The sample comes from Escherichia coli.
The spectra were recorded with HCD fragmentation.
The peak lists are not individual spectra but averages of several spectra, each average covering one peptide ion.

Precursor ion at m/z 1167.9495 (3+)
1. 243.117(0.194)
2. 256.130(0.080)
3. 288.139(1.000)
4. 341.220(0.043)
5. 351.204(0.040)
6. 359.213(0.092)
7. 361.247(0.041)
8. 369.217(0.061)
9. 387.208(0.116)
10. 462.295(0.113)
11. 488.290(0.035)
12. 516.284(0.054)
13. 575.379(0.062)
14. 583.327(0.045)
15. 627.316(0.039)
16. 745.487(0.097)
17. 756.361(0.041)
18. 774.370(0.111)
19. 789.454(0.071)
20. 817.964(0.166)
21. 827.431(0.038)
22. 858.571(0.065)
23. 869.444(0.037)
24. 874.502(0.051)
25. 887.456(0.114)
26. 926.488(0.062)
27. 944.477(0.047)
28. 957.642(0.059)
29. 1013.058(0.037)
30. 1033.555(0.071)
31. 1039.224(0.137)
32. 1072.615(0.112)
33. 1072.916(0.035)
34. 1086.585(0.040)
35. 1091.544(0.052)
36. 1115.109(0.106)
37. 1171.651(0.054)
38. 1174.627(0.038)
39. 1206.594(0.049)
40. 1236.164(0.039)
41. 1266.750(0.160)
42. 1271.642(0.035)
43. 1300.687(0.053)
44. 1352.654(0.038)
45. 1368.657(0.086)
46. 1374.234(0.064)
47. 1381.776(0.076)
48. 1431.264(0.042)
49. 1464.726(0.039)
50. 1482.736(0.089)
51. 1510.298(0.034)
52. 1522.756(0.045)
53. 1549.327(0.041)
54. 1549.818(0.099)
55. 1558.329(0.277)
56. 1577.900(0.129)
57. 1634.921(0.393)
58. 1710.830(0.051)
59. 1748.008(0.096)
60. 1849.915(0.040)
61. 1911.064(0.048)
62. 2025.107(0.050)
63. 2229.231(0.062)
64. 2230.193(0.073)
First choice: GMVVPGTLFEELGFNYIGPVDGHDVLGLITTLK (0.99)
Monoisotopic mass: 3500.8265 Da
Share of listed intensity explained: 68%
Bonds covered: 21 of 32
Protein match: 1-deoxy-D-xylulose-5-phosphate synthase (dxs, P77488)
Protein positions: 235-267
Protein's organism: Escherichia coli
Ion assignments: 288.139: b3, 1634.921: y16, 1558.329: y29 2+, 817.964: y16 2+, 1266.750: y12, 1577.900: y15, 387.208: b4, 462.295: y4, 1115.109: y21 2+, 1549.818: y29-NH3 2+, 745.487: y7, 1748.008: y17, 359.213: a4, 256.130: int(PGT), 1381.776: y13, 789.454: y15 2+, 858.571: y8, 1374.234: y25 2+, 575.379: y5, 369.217: int(PGTL), 957.642: y9, 516.284: int(PGTLF), 1171.651: y22 2+, 1300.687: y24 2+, 874.502: y17 2+, 2025.107: y19, 1206.594: b23-H2O 2+, 1911.064: y18, 1549.327: y29-H2O 2+, 361.247: y3, 1086.585: y20 2+, 1849.915: b17-H2O, 1236.164: y23 2+, 1013.058: y19 2+